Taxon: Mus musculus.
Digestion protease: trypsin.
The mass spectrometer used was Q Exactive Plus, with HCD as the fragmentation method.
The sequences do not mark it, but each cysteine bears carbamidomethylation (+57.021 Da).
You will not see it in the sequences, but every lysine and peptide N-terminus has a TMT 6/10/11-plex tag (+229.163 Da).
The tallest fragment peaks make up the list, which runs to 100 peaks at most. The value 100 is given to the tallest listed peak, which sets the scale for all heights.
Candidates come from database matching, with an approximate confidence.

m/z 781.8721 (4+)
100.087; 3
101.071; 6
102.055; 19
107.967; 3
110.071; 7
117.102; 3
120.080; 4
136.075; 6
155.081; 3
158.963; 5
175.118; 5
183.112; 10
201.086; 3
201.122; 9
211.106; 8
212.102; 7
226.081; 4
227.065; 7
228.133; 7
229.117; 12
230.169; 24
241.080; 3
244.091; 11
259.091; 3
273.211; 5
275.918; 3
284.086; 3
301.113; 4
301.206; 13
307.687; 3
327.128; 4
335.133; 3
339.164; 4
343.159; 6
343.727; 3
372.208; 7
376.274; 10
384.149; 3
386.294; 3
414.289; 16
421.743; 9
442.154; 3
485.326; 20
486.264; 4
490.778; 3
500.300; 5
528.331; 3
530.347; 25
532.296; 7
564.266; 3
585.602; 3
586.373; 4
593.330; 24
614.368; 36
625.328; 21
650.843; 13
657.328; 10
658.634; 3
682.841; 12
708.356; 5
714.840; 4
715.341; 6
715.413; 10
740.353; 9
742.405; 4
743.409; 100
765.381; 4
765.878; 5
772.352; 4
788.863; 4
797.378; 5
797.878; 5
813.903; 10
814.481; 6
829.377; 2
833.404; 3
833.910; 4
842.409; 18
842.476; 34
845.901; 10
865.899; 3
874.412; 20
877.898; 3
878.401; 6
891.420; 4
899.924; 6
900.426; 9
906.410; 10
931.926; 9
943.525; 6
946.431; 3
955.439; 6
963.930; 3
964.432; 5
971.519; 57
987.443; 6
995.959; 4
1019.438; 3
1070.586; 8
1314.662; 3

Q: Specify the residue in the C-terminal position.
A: Lysine, symbol K.

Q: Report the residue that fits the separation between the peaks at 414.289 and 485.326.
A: The gap amounts to 71.037; the matching residue is alanine (A) at residue mass 71.037.

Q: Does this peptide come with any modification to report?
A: Yes, it is modified: oxidation on M18 and oxidation on M20.

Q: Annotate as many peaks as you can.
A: 101.07 = imm Q; 102.06 = imm E; 120.08 = imm F; 155.08 = internal GP; 201.09 = internal AE; 201.12 = internal EV-CO; 211.11 = internal EV-H2O; 212.10 = internal PN; 228.13 = internal VQ; 229.12 = internal EV; 230.17 = cleaved tag; 241.08 = internal EE-H2O; 244.09 = internal QD; 259.09 = internal EE; 273.21 = a1; 301.11 = internal QDG; 301.21 = b1; 327.13 = internal PND; 343.16 = internal VQD; 343.73 = y4++; 376.27 = y1; 384.15 = internal DGPN; 386.29 = a2; 414.29 = b2; 442.15 = internal PNDD; 485.33 = b3; 490.78 = y6++; 530.35 = y3; 585.60 = y13+++; 586.37 = a4; 614.37 = b4; 625.33 = y9-CH4SO++; 657.33 = y9++; 682.84 = y10-CH4SO++; 714.84 = y10++; 715.34 = y10++ isotope; 715.41 = a5; 740.35 = y11-CH4SO++; 743.41 = b5; 765.88 = p-CH4SO++++; 772.35 = y11++; 797.38 = y12-CH4SO++; 797.88 = y12-CH4SO++ isotope; 814.48 = a6; 829.38 = y12++; 842.48 = b6; 845.90 = y13-CH4SO++; 874.41 = y14-CH4SO++; 877.90 = y13++; 878.40 = y13++ isotope; 906.41 = y14++; 931.93 = y15-CH4SO++; 943.53 = a7; 963.93 = y15++; 964.43 = y15++ isotope; 971.52 = b7; 1019.44 = y16-NH3++; 1070.59 = b8

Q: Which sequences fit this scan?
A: ALAEEVEVQDGPNDDGEM[+15.9949]FM[+15.9949]RPGK, 90%